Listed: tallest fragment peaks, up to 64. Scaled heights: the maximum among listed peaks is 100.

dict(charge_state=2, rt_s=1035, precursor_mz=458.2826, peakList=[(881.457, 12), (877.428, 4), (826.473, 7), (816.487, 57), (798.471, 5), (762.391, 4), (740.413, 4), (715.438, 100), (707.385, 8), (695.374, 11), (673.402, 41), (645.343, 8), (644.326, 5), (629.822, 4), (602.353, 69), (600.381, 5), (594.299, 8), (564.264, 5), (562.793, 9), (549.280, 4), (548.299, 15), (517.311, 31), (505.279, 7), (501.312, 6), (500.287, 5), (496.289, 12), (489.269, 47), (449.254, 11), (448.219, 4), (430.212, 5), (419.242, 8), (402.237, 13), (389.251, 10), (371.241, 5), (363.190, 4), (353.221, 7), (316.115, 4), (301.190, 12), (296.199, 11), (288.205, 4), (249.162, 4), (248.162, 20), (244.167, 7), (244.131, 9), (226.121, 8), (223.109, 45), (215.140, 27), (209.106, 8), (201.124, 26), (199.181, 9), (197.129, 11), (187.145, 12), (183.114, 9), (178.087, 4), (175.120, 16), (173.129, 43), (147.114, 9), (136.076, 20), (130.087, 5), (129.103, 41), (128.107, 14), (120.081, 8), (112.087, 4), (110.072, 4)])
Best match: VTLISTGPK
Reliability: 0.99
Formula: C41H74N10O13
Error: +7.6 ppm
Neutral mass: 914.551 Da
Order not fixed by the main ion series: none
Ion assignments:
147.114	y1
244.167	y2
301.190	y3
402.237	y4
489.269	y5
602.353	y6
715.438	y7
816.487	y8
201.124	b2
129.103	y1-18
130.087	y1-17
798.471	y8-18
183.114	b2-18
296.199	b3-18
173.129	a2
187.145	internal-TL-28
197.129	internal-TL-18
215.140	internal-TL
Likely also present: RIPEPFR/2 at m/z 457.77, with y1 175.120, y3 419.242, b4 496.289, y5 645.343, b6 740.413

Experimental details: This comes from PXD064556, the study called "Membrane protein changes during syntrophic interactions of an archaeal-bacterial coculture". Organisms in this study: Nitratidesulfovibrio vulgaris str. Hildenborough and Methanococcus maripaludis S2. Sample conditions: material: whole cells; medium: CCMA medium, anaerobic, 37 °C; time: stationary phase. Proteins were digested with trypsin. Instrument: Orbitrap Exploris 480 (fragmentation by HCD).